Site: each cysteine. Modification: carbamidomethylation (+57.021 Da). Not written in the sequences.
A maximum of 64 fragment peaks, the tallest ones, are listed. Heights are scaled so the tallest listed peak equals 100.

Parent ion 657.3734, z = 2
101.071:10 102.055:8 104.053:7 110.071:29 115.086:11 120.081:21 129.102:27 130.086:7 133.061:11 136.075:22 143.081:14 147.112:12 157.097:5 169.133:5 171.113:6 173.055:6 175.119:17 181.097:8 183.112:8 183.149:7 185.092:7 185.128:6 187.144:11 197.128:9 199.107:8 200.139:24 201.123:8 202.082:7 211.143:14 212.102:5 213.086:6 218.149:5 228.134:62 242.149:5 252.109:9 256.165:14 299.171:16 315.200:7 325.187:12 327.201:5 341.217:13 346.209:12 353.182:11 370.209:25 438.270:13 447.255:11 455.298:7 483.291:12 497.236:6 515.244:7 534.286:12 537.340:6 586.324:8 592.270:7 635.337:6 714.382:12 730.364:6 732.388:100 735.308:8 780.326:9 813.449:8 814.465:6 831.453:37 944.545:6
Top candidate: AALNIVPTSTGAAK
Reliability: 99%
Alternatives: nothing close
PTMs: none
Formula: C57H100N16O19
Calculated mass: 1312.7351 Da
Intensity explained: 51%
Precursor neutral mass: 1312.732 Da
Cleavage: one end was not made by the enzyme
Order not fixed by the main ion series: G11-A12
Peak labels: {"115.086": "a2", "129.102": "y1-H2O", "130.086": "y1-NH3", "143.081": "b2", "147.112": "y1", "200.139": "y2-H2O", "201.123": "y2-NH3", "218.149": "y2", "256.165": "b3", "299.171": "internal-ALN", "327.201": "internal-NIV", "341.217": "internal-LNI", "346.209": "y4", "353.182": "b4-NH3", "370.209": "b4", "447.255": "y5", "455.298": "a5", "483.291": "b5", "515.244": "internal-PTSTGA", "534.286": "y6", "635.337": "y7", "714.382": "y8-H2O", "732.388": "y8", "813.449": "y9-H2O", "831.453": "y9", "944.545": "y10"}

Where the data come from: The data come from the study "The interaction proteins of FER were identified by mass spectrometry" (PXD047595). Source organism: Arabidopsis thaliana. Conditions of this sample: genotype: FER-GFP transgenic; treatment: FER-GFP pull-down. Enzyme: trypsin. Instrument: Q Exactive Plus (fragmentation by HCD).